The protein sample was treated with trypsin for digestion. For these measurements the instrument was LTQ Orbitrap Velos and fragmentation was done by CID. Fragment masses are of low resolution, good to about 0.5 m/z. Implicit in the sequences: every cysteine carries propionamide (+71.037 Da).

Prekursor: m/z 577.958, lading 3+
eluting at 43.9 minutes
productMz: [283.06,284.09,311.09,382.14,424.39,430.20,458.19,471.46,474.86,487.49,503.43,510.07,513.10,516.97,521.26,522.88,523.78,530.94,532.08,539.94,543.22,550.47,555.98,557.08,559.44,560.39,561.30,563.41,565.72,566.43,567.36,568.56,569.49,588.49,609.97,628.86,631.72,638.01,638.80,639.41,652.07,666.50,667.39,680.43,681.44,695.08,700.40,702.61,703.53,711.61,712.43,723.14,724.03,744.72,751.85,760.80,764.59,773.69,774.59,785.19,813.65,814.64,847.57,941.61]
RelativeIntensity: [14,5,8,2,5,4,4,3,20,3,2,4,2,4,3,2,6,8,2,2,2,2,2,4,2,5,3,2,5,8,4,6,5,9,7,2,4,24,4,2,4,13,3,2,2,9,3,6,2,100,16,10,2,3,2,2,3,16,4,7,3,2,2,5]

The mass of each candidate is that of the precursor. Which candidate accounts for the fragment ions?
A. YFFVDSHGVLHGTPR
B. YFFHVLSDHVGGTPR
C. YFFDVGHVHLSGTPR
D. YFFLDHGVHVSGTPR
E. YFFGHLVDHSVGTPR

YFFVDSHGVLHGTPR, choice A.

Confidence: 99%
Assignments:
283.06  a2
311.09  b2
458.19  b3
474.86  y13+++
530.94  y10++
588.49  y11++
638.01  y12++
711.61  y13++